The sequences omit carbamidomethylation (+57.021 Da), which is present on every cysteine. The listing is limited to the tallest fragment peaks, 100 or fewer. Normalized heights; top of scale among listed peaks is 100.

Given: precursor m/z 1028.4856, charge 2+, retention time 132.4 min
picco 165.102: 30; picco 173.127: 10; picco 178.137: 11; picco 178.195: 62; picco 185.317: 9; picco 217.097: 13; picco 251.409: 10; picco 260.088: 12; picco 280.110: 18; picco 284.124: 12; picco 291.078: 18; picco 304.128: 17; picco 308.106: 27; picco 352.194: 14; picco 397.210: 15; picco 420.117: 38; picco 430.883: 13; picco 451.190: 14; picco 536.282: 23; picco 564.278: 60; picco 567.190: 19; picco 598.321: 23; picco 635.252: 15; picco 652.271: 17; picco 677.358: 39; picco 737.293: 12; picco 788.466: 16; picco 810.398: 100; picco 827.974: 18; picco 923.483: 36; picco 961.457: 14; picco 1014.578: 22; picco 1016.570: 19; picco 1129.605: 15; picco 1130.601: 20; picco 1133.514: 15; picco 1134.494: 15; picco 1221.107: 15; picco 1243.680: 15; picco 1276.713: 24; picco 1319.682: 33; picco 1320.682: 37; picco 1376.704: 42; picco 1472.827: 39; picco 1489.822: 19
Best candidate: FCSGDLGPEGILPDTHLLD (0.90)
Mods: only the fixed ones; Chemical formula: C90H138N22O31S; Precursor error: -2.6 ppm; Intensity explained: 50%; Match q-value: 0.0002; Observed mass: 2054.957 Da; Peptide ends: one end was not made by the enzyme; Residues whose order the peaks leave open: F1-C2, S3-D5, P8-I11, P13-D14, T15-D19
Annotation: 260.088 [int SGD], 280.110 [a2], 284.124 [int GPE], 308.106 [b2], 397.210 [int LGPE], 420.117 [int CSGD], 451.190 [int PDTH], 564.278 [int PDTHL], 567.190 [b5], 598.321 [y5], 677.358 [int PDTHLL], 737.293 [b7], 810.398 [y7], 923.483 [y8], 1319.682 [y12], 1320.682 [y12 iso1], 1376.704 [y13]

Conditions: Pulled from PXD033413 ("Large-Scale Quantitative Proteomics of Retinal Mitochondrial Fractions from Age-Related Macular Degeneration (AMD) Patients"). The sample was taken from Homo sapiens. RPE pellets freeze/thawed, differential centrifugation to organelle-enriched fraction; surfactant cocktail extraction, precipitation, on-pellet tryptic digestion; nano-LC (65 cm C18, 180 min) Orbitrap Fusion Lumos DDA, HCD, 240k MS1 (IonStar label-free). Recorded for this sample: material: retinal pigment epithelium, organelle-enriched fraction; clinical group: early AMD (Minnesota Grading System stage 2). Enzymatic digestion was performed using trypsin. The peptides were measured on Orbitrap Fusion Lumos.